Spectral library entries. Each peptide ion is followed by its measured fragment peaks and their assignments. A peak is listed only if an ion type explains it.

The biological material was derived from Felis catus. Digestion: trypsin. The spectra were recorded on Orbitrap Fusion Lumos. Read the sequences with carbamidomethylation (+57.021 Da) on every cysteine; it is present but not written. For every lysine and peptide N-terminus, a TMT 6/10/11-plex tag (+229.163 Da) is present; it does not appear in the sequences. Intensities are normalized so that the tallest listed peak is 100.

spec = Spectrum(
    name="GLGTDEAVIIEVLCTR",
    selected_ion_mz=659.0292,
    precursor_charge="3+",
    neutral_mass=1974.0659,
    Mz=[102.054,175.118,230.169,419.169,436.196,437.228,549.280,558.344,648.348,673.370,777.396,802.412,845.454,873.448,890.473,944.526,972.516,1003.557,1085.600],
    rel_int=[11,8,27,8,22,18,22,10,36,30,67,54,9,100,60,11,68,36,18],
    assignment=["immonium E","y1","tag ion","y3-NH3","y3","y7-NH3^2","y4","b4","y5","b5","y6","b6","a7","b7","y7","a8","b8","y8","b9"]
)
ID confidence: confident, 99%

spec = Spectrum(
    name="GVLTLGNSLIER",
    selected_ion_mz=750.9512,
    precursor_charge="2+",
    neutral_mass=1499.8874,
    Mz=[102.055,175.118,230.169,287.191,358.264,386.259,600.389,713.474,741.946,770.498,788.428,901.499,971.570,1002.552,1115.636],
    rel_int=[24,35,100,30,32,37,18,12,13,17,18,15,29,18,36],
    assignment=["immonium E","y1","tag ion","b1","a2","b2","b4","b5","precursor-H2O^2","b6","y7","y8","b8","y9","y10"]
)
ID confidence: confident, 99%

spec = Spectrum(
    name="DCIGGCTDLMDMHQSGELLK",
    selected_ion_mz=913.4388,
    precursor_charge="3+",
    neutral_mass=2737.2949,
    Mz=[110.070,230.169,241.111,266.123,269.105,345.196,376.274,397.165,477.231,489.359,493.297,505.226,570.831,590.316,602.442,618.310,675.331,731.483,732.353,788.506,857.526,864.387,868.355,875.537,892.383,907.429,932.387,975.904,985.584,986.571,993.429,1003.595,1068.932,1069.434,1108.457,1140.654,1221.541,1271.695,1352.583,1386.725,1467.607,1598.649],
    rel_int=[76,51,5,19,17,12,67,8,12,38,5,25,19,15,34,35,21,11,24,48,8,6,16,100,20,8,13,8,13,33,8,57,8,12,96,21,31,7,11,7,64,22],
    assignment=["immonium H","tag ion","int(MH-CO)","int(HQ)","int(MH)","b1","y1","int(MHQ)","a2","y2","y7-H2O^2","b2","y8^2","a3","y3","b3","b4","y4","b5","y5","y6-H2O","a6","b13^2","y6","b6","precursor-H2O^3","b14^2","b15^2","y7-H2O","y7-NH3","b7","y7","b17^2","b17^2 M+1","b8","y8","b9","y9","b10","y10","b11","b12"]
)
ID confidence: confident, 99%

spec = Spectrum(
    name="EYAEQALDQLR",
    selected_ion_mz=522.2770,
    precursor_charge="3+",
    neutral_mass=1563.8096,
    Mz=[101.070,102.055,136.075,158.092,175.118,230.169,288.203,359.212,416.261,494.279,514.261,531.288,565.318,593.312,644.372,694.361,715.410,722.354,826.442,843.470,850.413,921.448],
    rel_int=[20,26,17,7,28,34,11,35,40,9,7,63,11,100,51,11,52,63,14,9,25,15],
    assignment=["immonium Q","immonium E","immonium Y","y1-NH3","y1","tag ion","y2","b1","y3","a2","y4-NH3","y4","a3","b3","y5","a4","y6","b4","y7-NH3","y7","b5","b6"]
)
ID confidence: confident, 99%

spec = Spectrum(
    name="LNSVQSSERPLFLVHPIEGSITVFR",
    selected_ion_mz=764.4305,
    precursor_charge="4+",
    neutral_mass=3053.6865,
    Mz=[110.071,120.080,175.118,183.148,211.143,230.169,522.299,559.812,615.835,619.336,720.901,759.417,771.451,779.437,794.434,850.976,890.472,900.510,908.479,969.039,1021.560,1118.615],
    rel_int=[51,7,5,27,13,33,6,15,7,10,7,5,6,37,40,82,10,100,64,34,23,68],
    assignment=["immonium H","immonium F","y1","int(PL-CO)","int(PL)","tag ion","y4","y10^2","b9^2","y11-H2O^2","b11^2","b18^3","b5","y7","b12^2","b13^2","y8-H2O","b14^2","y8","b15^2","y9","y10"]
)
ID confidence: confident, 99%

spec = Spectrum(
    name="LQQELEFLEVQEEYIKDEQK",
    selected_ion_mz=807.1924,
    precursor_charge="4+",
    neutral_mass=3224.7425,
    Mz=[102.055,120.081,136.075,215.139,228.134,230.170,233.164,241.082,243.134,258.108,259.092,261.160,343.254,357.177,376.276,390.203,471.313,504.335,553.335,571.378,599.371,609.876,615.367,633.377,691.407,700.418,728.413,746.923,748.404,755.929,811.444,813.502,820.450,841.496,875.472,875.967,884.478,934.012,942.544,970.539,989.527,998.533,1055.079,1089.609,1105.661,1117.606,1128.605,1230.691,1359.729],
    rel_int=[7,44,6,4,3,28,6,3,13,5,3,5,6,3,18,7,12,12,20,3,15,20,3,13,28,4,54,6,15,32,8,3,35,25,10,23,38,30,7,100,10,23,7,5,5,48,3,11,16],
    assignment=["immonium E","immonium F","immonium Y","int(EL-CO)","int(VQ)","tag ion","int(FL-CO)","int(EE-H2O)","int(EL)","int(QE)","int(EE)","int(FL)","b1","int(EVQ)","y1","int(LEF)","b2","y2","y5^2","a3","b3","y6^2","y3-H2O","y3","y7^2","a4","b4","y8-H2O^2","y4","y8^2","y9-H2O^2","a5","y9^2","b5","y10-H2O^2","y10-NH3^2","y10^2","y11^2","a6","b6","y12-H2O^2","y12^2","y13^2","a7","y5","b7","y14^2","b8","b9"]
)
ID confidence: confident, 99%